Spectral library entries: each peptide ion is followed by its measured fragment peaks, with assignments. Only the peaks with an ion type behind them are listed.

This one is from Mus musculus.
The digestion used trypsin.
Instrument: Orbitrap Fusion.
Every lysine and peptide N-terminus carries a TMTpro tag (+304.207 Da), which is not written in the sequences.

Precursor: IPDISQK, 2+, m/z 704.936
213.088	148 internal-PD
305.215	677 tag ion
326.171	83 internal-PDI
390.305	864 a1
413.205	53 internal-PDIS
418.300	1000 b1
451.321	334 y1
579.380	153 y2
630.380	224 b3
666.413	280 y3
743.461	50 b4
779.497	210 y4
894.522	67 y5
991.577	673 y6
Confidence: secure

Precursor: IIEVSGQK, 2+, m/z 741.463
305.215	512 tag ion
390.305	501 a1
418.300	1000 b1
451.322	400 y1
503.390	54 a2
531.385	438 b2
562.354	61 y2-NH3
579.381	134 y2
632.433	151 a3
636.403	201 y3
660.427	796 b3
723.434	326 y4
731.502	135 a4
759.496	347 b4
822.502	158 y5
828.515	62 b5-H2O
846.527	133 b5
903.547	67 b6
951.548	140 y6
1031.609	81 b7
1064.632	184 y7
Confidence: secure